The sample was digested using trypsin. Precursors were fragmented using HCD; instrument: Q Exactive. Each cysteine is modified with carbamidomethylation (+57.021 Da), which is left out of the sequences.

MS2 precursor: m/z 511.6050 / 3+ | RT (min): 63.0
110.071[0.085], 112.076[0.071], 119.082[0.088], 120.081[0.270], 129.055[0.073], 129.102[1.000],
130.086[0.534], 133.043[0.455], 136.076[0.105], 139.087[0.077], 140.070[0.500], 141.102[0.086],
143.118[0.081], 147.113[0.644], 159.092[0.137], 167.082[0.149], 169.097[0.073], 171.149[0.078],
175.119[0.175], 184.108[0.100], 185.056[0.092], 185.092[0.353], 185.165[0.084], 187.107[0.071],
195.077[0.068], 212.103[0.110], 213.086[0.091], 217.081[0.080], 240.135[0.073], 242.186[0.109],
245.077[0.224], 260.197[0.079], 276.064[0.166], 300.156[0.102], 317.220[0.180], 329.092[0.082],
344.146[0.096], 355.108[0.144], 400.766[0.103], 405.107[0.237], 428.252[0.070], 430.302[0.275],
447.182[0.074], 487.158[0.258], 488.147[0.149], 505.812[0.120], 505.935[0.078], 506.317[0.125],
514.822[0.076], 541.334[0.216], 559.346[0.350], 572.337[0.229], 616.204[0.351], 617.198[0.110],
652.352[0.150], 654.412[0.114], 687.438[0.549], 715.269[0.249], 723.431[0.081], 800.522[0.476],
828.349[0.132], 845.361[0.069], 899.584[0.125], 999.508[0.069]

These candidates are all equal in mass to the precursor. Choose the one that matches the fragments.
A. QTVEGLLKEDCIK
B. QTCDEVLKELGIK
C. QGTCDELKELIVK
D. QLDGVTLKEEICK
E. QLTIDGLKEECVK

The answer is QTCDEVLKELGIK, option B.

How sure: very strong
Assignments: 129.102 -> y1-H2O | 130.086 -> y1-NH3 | 133.043 -> imm. C(cam) | 147.113 -> y1 | 212.103 -> b2-H2O | 213.086 -> b2-NH3 | 217.081 -> int DE-CO | 242.186 -> y2-H2O | 245.077 -> int DE | 260.197 -> y2 | 276.064 -> int CD | 300.156 -> int ELG | 317.220 -> y3 | 344.146 -> int DEV | 400.766 -> y7^2 | 405.107 -> int CDE | 428.252 -> int KELG | 430.302 -> y4 | 487.158 -> b4-H2O | 488.147 -> b4-NH3 | 505.812 -> y9-H2O^2 | 505.935 -> prec-NH3^3 | 506.317 -> y9-H2O^2+i | 514.822 -> y9^2 | 541.334 -> y5-H2O | 559.346 -> y5 | 572.337 -> y10^2 | 616.204 -> b5-H2O | 652.352 -> y11^2 | 687.438 -> y6 | 715.269 -> b6-H2O | 800.522 -> y7 | 828.349 -> b7-H2O | 899.584 -> y8